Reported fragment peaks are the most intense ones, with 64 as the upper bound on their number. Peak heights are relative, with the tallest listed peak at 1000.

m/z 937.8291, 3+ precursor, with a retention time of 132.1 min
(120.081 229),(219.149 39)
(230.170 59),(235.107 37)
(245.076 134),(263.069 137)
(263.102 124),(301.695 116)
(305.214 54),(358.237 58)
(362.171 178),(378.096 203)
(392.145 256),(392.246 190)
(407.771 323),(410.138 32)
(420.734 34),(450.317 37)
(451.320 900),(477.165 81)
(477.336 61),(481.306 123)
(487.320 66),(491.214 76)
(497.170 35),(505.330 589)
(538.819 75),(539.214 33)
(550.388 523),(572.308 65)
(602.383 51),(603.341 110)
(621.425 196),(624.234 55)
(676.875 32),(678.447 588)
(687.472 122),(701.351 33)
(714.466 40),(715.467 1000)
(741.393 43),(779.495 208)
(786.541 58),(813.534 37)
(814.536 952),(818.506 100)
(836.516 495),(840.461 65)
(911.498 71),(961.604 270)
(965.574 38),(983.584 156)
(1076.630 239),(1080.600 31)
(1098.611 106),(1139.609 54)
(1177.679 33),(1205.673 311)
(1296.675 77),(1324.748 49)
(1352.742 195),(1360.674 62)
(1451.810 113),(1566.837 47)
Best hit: [TMTpro]-SLPIVFDEFVDM[Oxidation]DFGTGAVK[TMTpro] (99%)
PTMs: a TMTpro tag on the N-terminus, oxidation on M12 and a TMTpro tag on K20
Mass error: -1.5 ppm
Backbone bonds with an ion: 19 of 19
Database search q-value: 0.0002
From protein: Valine--tRNA ligase (VARS1, P26640)
Position in protein: 572-591
Protein's organism: Homo sapiens
Measured neutral mass: 2810.465 Da
Identified fragments:
y1: 451.320
y2: 550.388
y3: 621.425
y4: 678.447
y5: 779.495
y6: 836.516
y7: 983.584
y8: 1098.611
y10: 1360.674
b1: 392.246
b2: 505.330
b3: 602.383
b4: 715.467
b5: 814.536
b6: 961.604
b7: 1076.630
b8: 1205.673
b9: 1352.742
b10: 1451.810
b11: 1566.837
y6-H2O: 818.506
y7-H2O: 965.574
y8-H2O: 1080.600
y10-CH4SO: 1296.675
b2-H2O: 487.320
a2: 477.336
a4: 687.472
a5: 786.541
a8: 1177.679
a9: 1324.748
FD-CO internal: 235.107
DE internal: 245.076
DM[Oxidation] internal: 263.069
FD internal: 263.102
VFD internal: 362.171
DM[Oxidation]D internal: 378.096
FDE internal: 392.145
M[Oxidation]DF internal: 410.138
VDM[Oxidation]D internal: 477.165
VFDE internal: 491.214
FDEF internal: 539.214
PIVFD internal: 572.308
PIVFDE internal: 701.351
immonium F: 120.081
tag ion: 305.214

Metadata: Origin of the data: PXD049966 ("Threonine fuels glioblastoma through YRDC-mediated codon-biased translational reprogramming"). The sample derives from Homo sapiens. Sample conditions: strain: GSC456; material: glioblastoma stem cells; health: glioblastoma; fraction: 04. Proteins were proteolysed with trypsin. Peptides were fragmented with HCD and the spectra were recorded on Orbitrap Fusion Lumos.